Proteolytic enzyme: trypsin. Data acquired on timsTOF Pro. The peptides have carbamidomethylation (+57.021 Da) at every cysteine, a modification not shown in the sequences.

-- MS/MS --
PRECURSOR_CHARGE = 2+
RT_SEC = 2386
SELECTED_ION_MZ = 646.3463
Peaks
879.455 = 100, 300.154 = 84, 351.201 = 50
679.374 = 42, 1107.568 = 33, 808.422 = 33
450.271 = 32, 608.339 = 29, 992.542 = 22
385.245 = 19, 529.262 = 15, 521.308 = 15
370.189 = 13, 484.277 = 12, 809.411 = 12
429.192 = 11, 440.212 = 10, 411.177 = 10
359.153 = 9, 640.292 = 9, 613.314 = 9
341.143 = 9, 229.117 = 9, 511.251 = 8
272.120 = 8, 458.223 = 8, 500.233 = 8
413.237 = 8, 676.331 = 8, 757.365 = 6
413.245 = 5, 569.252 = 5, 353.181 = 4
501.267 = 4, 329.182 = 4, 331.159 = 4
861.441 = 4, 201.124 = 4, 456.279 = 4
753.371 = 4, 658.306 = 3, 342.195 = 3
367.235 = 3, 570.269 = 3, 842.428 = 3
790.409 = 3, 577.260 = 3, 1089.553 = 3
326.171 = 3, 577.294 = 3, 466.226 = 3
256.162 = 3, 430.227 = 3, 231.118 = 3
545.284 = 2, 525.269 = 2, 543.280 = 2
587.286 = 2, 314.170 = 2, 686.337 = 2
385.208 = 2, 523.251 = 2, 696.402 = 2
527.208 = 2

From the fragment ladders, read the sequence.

A precursor at m/z 646.3463 with charge 2+ means a neutral mass of 1290.678 Da.

Starting from water plus a proton (19.018), the y series reads from the C-terminus:
y ion 351.201: +332.183 = residues not identified by this step
y ion 450.271: +99.070 = V
y ion 521.308: +71.037 = A
y ion 608.339: +87.031 = S
y ion 679.374: +71.035 = A
y ion 808.422: +129.048 = E
y ion 879.455: +71.033 = A
y ion 992.542: +113.087 = L/I
y ion 1107.568: +115.026 = D
Intact peptide (MH+) less the final y ion: 184.12 = possibly A + L/I

b fragments, read from the N-terminus, starting with one proton (1.007):
b ion 300.154: +299.147 = possibly L/I + W
b ion 413.237: +113.083 = L/I
b ion 484.277: +71.040 = A
b ion 613.314: +129.037 = E
b ion 842.428: +229.114 = possibly Q + T

Together the steps give (184.12 Da)DLAEASAV(332.183 Da), with each open stretch written as its mass. Each L may be isoleucine.

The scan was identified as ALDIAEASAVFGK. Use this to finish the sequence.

184.12 = AL (calculated 184.121)
332.183 = FGK (calculated 332.185)
Calculated mass 1290.682 Da; observed 1290.678 Da.

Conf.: firm, 99%
Assigned peaks: 201.12 is internal LD-CO | 229.12 is internal LD | 300.15 is b3 | 314.17 is internal IAE | 329.18 is internal ASAV | 351.20 is y3 | 359.15 is internal AEAS | 385.21 is internal IAEA | 385.25 is a4 | 413.24 is b4 | 450.27 is y4 | 456.28 is a5 | 484.28 is b5 | 521.31 is y5 | 545.28 is y11-H2O 2+ | 608.34 is y6 | 613.31 is b6 | 679.37 is y7 | 753.37 is b8-H2O | 790.41 is y8-H2O | 808.42 is y8 | 842.43 is b9 | 861.44 is y9-H2O | 879.46 is y9 | 992.54 is y10 | 1089.55 is y11-H2O | 1107.57 is y11